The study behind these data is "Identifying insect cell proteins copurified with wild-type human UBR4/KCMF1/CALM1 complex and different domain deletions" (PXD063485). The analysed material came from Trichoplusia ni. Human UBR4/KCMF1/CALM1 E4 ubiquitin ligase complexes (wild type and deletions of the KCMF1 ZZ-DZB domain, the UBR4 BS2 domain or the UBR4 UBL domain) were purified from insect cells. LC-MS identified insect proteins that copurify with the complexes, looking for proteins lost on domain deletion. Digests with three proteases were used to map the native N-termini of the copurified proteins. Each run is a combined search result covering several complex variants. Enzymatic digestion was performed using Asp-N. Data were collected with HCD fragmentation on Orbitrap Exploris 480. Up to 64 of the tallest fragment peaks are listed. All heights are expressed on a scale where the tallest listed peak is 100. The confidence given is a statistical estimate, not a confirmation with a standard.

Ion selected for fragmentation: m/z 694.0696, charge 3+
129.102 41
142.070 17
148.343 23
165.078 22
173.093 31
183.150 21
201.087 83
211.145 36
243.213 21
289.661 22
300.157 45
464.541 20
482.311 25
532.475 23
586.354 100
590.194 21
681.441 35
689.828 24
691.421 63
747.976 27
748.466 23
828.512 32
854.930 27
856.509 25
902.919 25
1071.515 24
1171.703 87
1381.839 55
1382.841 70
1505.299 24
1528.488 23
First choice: EAVAGASLPLPFVFKAPIRP
Estimated probability: 90%
Calculated mass: 2079.1881 Da
Share of listed intensity explained: 61%
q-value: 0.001
From protein: 60S ribosomal protein L4 (LOC113508986, A0A7E5X5U8)
Organism: Trichoplusia ni
Precursor neutral mass: 2079.187 Da
Cleavage: one end was not made by the enzyme
Assignments: {"a2": 173.093, "LP-CO internal": 183.150, "b2": 201.087, "LP internal": 211.145, "b3": 300.157, "y4": 482.311, "y10(2+)": 586.354, "y6": 681.441, "y12(2+)": 691.421, "y7": 828.512, "y10": 1171.703, "y12": 1381.839, "y12 isotope": 1382.841}